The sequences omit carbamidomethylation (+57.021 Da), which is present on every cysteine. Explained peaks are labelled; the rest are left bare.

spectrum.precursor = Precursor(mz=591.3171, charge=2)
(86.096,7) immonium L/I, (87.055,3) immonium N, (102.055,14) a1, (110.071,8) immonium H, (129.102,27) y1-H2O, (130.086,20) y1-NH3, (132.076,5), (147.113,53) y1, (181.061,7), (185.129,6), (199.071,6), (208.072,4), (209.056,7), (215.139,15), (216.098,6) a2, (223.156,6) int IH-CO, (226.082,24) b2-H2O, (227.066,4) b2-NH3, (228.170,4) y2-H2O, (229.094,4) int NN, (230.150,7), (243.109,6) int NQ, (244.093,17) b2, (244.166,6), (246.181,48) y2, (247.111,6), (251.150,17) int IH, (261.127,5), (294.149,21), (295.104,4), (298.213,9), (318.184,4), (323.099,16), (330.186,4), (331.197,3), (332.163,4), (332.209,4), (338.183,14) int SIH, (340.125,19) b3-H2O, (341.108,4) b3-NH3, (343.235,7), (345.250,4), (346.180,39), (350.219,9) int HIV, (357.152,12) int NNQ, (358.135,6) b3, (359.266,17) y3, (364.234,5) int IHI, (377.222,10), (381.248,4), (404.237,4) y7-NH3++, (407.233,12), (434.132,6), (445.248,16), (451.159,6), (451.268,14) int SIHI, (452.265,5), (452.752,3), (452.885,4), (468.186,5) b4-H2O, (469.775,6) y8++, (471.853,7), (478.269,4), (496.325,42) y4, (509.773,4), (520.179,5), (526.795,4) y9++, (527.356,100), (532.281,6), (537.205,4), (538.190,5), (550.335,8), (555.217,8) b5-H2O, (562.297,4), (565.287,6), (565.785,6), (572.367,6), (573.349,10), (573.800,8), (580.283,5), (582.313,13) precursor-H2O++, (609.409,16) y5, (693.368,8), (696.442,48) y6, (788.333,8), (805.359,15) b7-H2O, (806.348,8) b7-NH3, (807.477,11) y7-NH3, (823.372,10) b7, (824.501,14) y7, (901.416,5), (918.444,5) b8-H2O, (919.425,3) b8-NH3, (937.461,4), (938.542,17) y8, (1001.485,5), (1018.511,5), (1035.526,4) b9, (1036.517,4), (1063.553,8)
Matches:
1) ENNQSIHIVK (firm)
Formula: C50H84N16O17
Precursor error: -0.3 ppm
Cleavages seen: 9 of 9
Source protein: Alanine--tRNA ligase (alaS, A0AAD1BIR5)
Location: 556-565

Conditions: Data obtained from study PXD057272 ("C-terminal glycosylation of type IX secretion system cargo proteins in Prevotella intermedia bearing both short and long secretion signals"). This sample is of Prevotella intermedia ATCC 25611 = DSM 20706 origin. Sample conditions: strain: ATCC 25611; medium: brain-heart infusion and tryptic soy broth with hemin, vitamin K and cysteine; time: 24 h growth. The protease used was trypsin. The mass spectrometer was Orbitrap Fusion Lumos.